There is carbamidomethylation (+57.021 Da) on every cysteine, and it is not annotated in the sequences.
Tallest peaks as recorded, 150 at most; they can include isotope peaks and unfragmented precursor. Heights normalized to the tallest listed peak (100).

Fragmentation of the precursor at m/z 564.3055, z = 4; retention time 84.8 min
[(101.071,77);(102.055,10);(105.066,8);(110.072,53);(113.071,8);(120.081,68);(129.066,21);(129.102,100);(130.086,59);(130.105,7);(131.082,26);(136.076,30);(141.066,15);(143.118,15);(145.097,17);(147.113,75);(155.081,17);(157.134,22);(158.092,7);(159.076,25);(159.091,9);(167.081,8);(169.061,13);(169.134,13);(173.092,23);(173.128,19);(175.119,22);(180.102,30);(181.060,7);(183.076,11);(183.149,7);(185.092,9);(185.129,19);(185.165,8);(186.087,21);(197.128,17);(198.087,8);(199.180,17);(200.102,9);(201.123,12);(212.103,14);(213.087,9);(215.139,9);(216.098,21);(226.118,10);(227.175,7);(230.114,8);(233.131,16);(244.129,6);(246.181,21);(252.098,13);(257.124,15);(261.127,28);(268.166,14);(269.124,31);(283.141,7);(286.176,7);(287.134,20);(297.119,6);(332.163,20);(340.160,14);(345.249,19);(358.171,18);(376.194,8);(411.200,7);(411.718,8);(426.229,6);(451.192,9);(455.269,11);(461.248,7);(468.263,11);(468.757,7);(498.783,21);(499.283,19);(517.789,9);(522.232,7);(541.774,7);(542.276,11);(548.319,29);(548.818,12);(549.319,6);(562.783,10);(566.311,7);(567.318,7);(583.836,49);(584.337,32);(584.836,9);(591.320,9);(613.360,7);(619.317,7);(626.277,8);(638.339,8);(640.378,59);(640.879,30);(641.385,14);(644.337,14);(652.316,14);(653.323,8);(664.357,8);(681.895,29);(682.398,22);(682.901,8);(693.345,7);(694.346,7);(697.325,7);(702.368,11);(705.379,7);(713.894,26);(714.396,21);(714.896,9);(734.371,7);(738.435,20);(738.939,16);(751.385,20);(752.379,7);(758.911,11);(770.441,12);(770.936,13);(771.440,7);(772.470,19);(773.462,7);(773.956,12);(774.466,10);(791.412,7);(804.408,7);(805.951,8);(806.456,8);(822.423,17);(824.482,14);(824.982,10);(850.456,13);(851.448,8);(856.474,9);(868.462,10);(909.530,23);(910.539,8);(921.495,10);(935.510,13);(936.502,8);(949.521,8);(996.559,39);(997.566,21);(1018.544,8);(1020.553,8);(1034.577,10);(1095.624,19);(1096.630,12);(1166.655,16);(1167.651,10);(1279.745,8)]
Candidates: {"ASQAGQTALM(ox)LAVSHGRVDVVK": "confident, 99%"}
Calculated monoisotopic mass: 2253.1899 Da | Mass error: +1.3 ppm | Taxon: Homo sapiens | Residues the ladder does not order: A1-S2, G5-Q6, G16-D19
Annotation: 101.071 [Imm-Q], 110.072 [Imm-H], 129.102 [y1-H2O], 130.086 [y1-NH3], 130.105 [y1-H2O M+1], 131.082 [a2], 141.066 [b2-H2O], 147.113 [y1], 159.076 [b2], 173.128 [y3(2+)], 246.181 [y2], 257.124 [internal QAG], 268.166 [internal TAL-H2O], 269.124 [b3-H2O], 286.176 [internal TAL], 287.134 [b3], 332.163 [internal ALM(ox)], 340.160 [b4-H2O], 345.249 [y3], 358.171 [b4], 455.269 [y8(2+)], 498.783 [y9(2+)], 499.283 [y9(2+) M+1], 548.319 [y10(2+)], 548.818 [y10(2+) M+1], 549.319 [y10(2+) M+2], 583.836 [y11(2+)], 584.337 [y11(2+) M+1], 584.836 [y11(2+) M+2], 640.378 [y12(2+)], 640.879 [y12(2+) M+1], 641.385 [y12(2+) M+2], 681.895 [y13-CH4SO(2+)], 682.398 [y13-CH4SO(2+) M+1], 682.901 [y13-CH4SO(2+) M+2], 697.325 [b8-H2O], 705.379 [y13-NH3(2+)], 713.894 [y13(2+)], 714.396 [y13(2+) M+1], 714.896 [y13(2+) M+2], 738.435 [y14-CH4SO(2+)], 738.939 [y14-CH4SO(2+) M+1], 770.441 [y14(2+)], 770.936 [y14(2+) M+1], 771.440 [y14(2+) M+2], 772.470 [y7], 773.956 [y15-CH4SO(2+)], 805.951 [y15(2+)], 806.456 [y15(2+) M+1], 824.482 [y16-CH4SO(2+)], 824.982 [y16-CH4SO(2+) M+1], 856.474 [y16(2+)], 909.530 [y8], 910.539 [y8 M+1], 996.559 [y9], 997.566 [y9 M+1], 1095.624 [y10], 1096.630 [y10 M+1], 1166.655 [y11], 1167.651 [y11 M+1], 1279.745 [y12]

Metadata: The sample analysed here came from Homo sapiens. Sample details: material: primary fibroblasts; treatment: untreated control; extract: cytoplasmic fraction; method: LC-MS/MS data-dependent, Q Exactive, label-free. The proteins were cleaved with trypsin. Fragmentation technique: HCD.